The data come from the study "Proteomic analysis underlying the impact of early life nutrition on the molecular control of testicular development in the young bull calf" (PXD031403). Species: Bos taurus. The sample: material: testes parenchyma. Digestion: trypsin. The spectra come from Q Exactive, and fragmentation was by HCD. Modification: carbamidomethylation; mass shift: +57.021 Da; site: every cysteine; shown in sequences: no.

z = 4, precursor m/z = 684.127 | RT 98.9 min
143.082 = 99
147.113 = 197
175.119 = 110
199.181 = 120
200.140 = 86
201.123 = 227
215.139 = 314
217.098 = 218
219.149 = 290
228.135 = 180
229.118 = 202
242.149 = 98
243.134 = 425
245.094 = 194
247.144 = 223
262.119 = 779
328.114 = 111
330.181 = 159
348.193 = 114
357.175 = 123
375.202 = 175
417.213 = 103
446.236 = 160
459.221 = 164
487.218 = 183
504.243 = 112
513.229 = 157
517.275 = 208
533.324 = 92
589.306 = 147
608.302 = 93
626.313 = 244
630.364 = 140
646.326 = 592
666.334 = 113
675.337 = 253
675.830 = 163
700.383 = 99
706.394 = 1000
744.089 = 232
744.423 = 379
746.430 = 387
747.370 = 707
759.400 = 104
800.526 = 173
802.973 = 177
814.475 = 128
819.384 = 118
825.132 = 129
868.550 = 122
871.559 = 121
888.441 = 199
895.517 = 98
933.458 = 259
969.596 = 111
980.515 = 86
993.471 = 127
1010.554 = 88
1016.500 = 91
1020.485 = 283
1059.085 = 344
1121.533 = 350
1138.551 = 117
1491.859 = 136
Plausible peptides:
1) FNLEIPDDGKLPSLEGHASLVLQIK (secure)
Mods: none
Formula: C124H201N31O38
Monoisotopic mass: 2732.4749 Da
Matched intensity: 40%
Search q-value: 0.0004
Measured neutral mass: 2732.479 Da
Residues whose order the peaks leave open: F1-N2, D7-K10, P12-E15, G16-H17, S19-I24
Ion assignments: 147.113 is y1, 245.094 is b2-NH3, 262.119 is b2, 328.114 is internal PDD, 357.175 is internal NLE, 375.202 is b3, 487.218 is b4-NH3, 504.243 is b4, 513.229 is internal PDDGK, 533.324 is y10 2+, 626.313 is internal PDDGKL, 706.394 is y20 3+, 744.089 is y21 3+, 744.423 is y21 3+ isotope, 746.430 is y14 2+, 800.526 is y7, 802.973 is y15 2+, 871.559 is y8, 1010.554 is y19 2+, 1059.085 is y20 2+, 1491.859 is y14